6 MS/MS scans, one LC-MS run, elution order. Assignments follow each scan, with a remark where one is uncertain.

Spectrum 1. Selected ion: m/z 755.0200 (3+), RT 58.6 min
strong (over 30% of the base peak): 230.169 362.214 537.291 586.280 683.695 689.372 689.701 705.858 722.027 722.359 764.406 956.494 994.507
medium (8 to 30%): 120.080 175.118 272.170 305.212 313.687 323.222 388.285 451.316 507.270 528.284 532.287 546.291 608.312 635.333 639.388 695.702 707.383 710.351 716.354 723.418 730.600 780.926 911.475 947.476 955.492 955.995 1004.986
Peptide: [TMTpro]-STDVGFT[Phospho]PPSS[Phospho]PPTRPR [0.80]; or [TMTpro]-SDTVGFT[Phospho]PPSS[Phospho]PPTRPR [0.10]; or [TMTpro]-STDVGFT[Phospho]PPS[Phospho]SPPTRPR [0.05]
Peak labels for the first candidate: 362.214 -> y6^2+, 722.359 -> prec-98^3+, 994.507 -> b7-98, 537.291 -> y10-98^2+, 586.280 -> y10^2+, 689.372 -> b4-18, 764.406 -> b5, 608.312 -> b3, 120.080 -> immonium F, 723.418 -> y6, 305.212 -> cleaved tag, 272.170 -> y2, 175.118 -> y1, 707.383 -> b4, 911.475 -> b6, 313.687 -> y5^2+

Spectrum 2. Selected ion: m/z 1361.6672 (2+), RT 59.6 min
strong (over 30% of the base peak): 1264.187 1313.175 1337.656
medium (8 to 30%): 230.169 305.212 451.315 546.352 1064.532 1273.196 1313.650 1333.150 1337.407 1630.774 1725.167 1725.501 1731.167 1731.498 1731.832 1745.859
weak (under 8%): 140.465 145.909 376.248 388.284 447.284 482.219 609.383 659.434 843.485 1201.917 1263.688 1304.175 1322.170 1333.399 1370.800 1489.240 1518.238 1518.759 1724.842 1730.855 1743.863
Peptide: [TMTpro]-AAVLS[Phospho]DS[Phospho]EDEEK[TMTpro]ASAK[TMTpro] [0.90]
Theoretical neutral mass: 2721.3333 Da | Explained intensity: 12% | Protein: Protein IWS1 homolog (IWS1, Q96ST2) | Position in protein: 394-409
Peak labels: 305.212 -> cleaved tag, 451.315 -> y1, 546.352 -> b3, 376.248 -> b1, 447.284 -> b2, 659.434 -> b4, 1370.800 -> y7, 609.383 -> y3, 843.485 -> b6-98

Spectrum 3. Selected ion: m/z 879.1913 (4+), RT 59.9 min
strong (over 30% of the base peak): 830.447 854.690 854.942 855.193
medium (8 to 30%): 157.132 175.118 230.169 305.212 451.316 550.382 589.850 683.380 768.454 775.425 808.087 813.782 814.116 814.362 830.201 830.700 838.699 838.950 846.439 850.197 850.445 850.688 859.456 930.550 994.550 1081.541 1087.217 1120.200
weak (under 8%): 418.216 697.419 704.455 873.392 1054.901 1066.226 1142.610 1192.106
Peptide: [TMTpro]-ESVK[TMTpro]GS[Phospho]PK[TMTpro]ESMEAS[Phospho]PEAM[Oxidation]VK[TMTpro] [0.45]; or [TMTpro]-ES[Phospho]VK[TMTpro]GSPK[TMTpro]ESMEAS[Phospho]PEAM[Oxidation]VK[TMTpro] [0.15]; or [TMTpro]-ESVK[TMTpro]GS[Phospho]PK[TMTpro]ES[Phospho]MEASPEAM[Oxidation]VK[TMTpro] [0.15]; or [TMTpro]-ES[Phospho]VK[TMTpro]GSPK[TMTpro]ES[Phospho]MEASPEAM[Oxidation]VK[TMTpro] [0.05]
The fragments leave the site open.
Protein: MAP7 domain-containing protein 3 (MAP7D3, Q8IWC1) | Position in protein: 428-447
Peak labels for the first candidate: 451.316 -> y1, 589.850 -> b6-98^2+, 550.382 -> y2, 305.212 -> cleaved tag, 994.550 -> y6, 768.454 -> y4, 930.550 -> y6-64, 704.455 -> y4-64, 697.419 -> y3

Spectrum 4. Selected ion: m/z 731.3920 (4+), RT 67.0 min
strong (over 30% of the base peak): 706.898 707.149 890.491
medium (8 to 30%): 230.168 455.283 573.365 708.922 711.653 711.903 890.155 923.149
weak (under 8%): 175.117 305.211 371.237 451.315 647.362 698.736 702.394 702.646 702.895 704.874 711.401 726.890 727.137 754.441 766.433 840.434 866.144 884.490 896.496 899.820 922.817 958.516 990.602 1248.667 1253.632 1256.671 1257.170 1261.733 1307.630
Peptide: [TMTpro]-GK[TMTpro]DS[Phospho]LSDDGVDLK[TMTpro]TQPVR [0.45]; or [TMTpro]-GK[TMTpro]DSLS[Phospho]DDGVDLK[TMTpro]TQPVR [0.40]
The fragments leave the site open.
Protein: Tyrosine-protein kinase Lyn (LYN, P07948) | Position in protein: 8-25
Peak labels for the first candidate: 707.149 -> prec-98^4+ iso1, 706.898 -> prec-98^4+, 708.922 -> y10^2+, 573.365 -> y7^2+, 455.283 -> b3^2+, 175.117 -> y1, 766.433 -> y11^2+, 704.874 -> b8-98^2+, 371.237 -> y3, 958.516 -> y15-98^2+, 840.434 -> b11-98^2+, 305.211 -> cleaved tag, 647.362 -> b7-98^2+, 727.137 -> prec-17^4+, 726.890 -> prec-18^4+

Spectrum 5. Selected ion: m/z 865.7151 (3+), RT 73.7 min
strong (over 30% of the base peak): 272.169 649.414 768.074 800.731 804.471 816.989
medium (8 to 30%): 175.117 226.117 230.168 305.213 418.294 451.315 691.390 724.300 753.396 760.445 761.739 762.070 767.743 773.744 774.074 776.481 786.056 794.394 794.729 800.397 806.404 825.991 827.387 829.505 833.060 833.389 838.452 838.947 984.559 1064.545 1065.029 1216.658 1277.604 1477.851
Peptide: [TMTpro]-LS[Phospho]ISSGFSGSHLES[Phospho]QYFER [0.20]; or [TMTpro]-LSIS[Phospho]SGFSGSHLES[Phospho]QYFER [0.15]; or [TMTpro]-LSISS[Phospho]GFSGSHLES[Phospho]QYFER [0.10]
The fragments leave the site open.
Peak labels for the first candidate: 833.389 -> prec-98^3+ iso1, 226.117 -> y3^2+, 418.294 -> b1, 175.117 -> y1, 833.060 -> prec-98^3+, 1277.604 -> y10-98, 305.213 -> cleaved tag

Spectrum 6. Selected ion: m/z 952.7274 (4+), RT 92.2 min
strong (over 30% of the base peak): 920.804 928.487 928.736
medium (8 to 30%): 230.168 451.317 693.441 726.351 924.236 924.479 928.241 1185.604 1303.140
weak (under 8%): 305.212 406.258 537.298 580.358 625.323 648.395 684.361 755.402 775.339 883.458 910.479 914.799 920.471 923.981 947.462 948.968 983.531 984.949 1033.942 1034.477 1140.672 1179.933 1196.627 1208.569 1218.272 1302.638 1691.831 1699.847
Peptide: [TMTpro]-TMFAQVES[Phospho]DDEEAK[TMTpro]NEPEWK[TMTpro]K[TMTpro] [0.90]
Theoretical neutral mass: 3806.9220 Da | Explained intensity: 15% | Protein: WD repeat-containing protein 70 (WDR70, Q9NW82) | Position in protein: 631-651
Peak labels: 451.317 -> y1, 928.241 -> prec-98^4+, 883.458 -> b5, 684.361 -> b3, 305.212 -> cleaved tag, 648.395 -> y5^2+, 755.402 -> b4, 406.258 -> b1, 537.298 -> b2

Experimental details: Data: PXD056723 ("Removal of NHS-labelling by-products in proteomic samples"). Species in the dataset: Homo sapiens and Bos taurus. Experimental condition: strain: Expi293; material: cell line tryptic peptides; treatment: pooled quench conditions; extract: phosphopeptide enriched (Zr IMAC); pooled channels: Tris, hydroxylamine, methylamine quench. Protein digestion was performed with trypsin. Note that the data were acquired on Orbitrap Ascend with HCD fragmentation.